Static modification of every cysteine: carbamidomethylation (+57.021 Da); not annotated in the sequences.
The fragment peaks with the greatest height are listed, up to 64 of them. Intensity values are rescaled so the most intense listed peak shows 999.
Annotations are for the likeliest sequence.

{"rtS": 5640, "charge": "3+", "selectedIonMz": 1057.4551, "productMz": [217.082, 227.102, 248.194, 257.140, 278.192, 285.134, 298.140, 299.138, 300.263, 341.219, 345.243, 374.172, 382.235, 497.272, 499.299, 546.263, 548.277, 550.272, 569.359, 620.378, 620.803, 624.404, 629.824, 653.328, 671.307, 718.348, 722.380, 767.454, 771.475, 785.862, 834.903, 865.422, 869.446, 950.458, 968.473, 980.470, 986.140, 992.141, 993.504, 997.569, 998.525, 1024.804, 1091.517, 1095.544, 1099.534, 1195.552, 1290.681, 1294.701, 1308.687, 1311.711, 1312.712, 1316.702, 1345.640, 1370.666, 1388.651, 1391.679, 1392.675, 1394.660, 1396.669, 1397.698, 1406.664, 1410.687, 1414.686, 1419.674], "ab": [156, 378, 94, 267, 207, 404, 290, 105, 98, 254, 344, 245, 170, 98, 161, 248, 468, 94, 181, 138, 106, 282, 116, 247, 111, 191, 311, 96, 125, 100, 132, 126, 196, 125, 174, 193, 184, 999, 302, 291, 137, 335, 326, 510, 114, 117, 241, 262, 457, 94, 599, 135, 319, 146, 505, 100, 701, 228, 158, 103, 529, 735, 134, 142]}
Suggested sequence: unassigned
Measured neutral mass: 3169.343 Da

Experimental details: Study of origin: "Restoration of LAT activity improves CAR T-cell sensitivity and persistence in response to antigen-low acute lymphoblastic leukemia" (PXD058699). Taxon: Homo sapiens. Conditions of this sample: strain: Jurkat (CD22BBz CAR clone) co-incubated with NALM6; material: cells; time: 15 min co-incubation; extract: phosphopeptides (TiO2 and Fe-NTA enrichment); fraction: high pH fraction 5. The protease here was trypsin. The instrument in this experiment was Q Exactive HF-X; ions were fragmented by HCD.